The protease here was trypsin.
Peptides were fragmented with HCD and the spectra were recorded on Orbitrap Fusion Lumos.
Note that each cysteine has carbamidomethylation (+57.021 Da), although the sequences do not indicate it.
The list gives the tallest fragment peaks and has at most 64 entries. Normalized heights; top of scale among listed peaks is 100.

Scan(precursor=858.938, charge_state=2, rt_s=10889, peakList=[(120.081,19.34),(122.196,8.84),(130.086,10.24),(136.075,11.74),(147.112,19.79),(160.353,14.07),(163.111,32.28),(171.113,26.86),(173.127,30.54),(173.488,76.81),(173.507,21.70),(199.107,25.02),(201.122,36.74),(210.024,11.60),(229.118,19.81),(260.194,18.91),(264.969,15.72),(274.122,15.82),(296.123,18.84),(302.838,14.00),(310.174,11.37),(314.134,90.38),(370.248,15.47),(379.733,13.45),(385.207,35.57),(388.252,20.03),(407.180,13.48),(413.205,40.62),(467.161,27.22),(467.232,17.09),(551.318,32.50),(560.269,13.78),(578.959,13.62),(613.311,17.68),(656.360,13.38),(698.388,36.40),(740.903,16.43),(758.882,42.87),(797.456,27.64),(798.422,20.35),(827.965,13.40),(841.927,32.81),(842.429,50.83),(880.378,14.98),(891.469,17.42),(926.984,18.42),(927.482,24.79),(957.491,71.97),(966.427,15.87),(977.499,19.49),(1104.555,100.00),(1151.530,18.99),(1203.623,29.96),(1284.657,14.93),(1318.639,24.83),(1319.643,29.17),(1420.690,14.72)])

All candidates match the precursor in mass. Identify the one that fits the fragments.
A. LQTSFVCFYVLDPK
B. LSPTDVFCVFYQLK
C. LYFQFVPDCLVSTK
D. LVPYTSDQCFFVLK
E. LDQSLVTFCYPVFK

Answer: B

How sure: 0.99
Explained peaks: Imm-F (120.08); y1-NH3 (130.09); Imm-Y (136.08); y1 (147.11); a2 (173.13); b2 (201.12); y2 (260.19); int. PTD-H2O (296.12); int. PTD (314.13); y3 (388.25); int. PTDV (413.21); y4 (551.32); int. PTDVF (560.27); b6 (613.31); y5 (698.39); y12²⁺ (758.88); y6 (797.46); y7 (957.49); y8 (1104.56); y9 (1203.62); y10 (1318.64); y10 isotope (1319.64)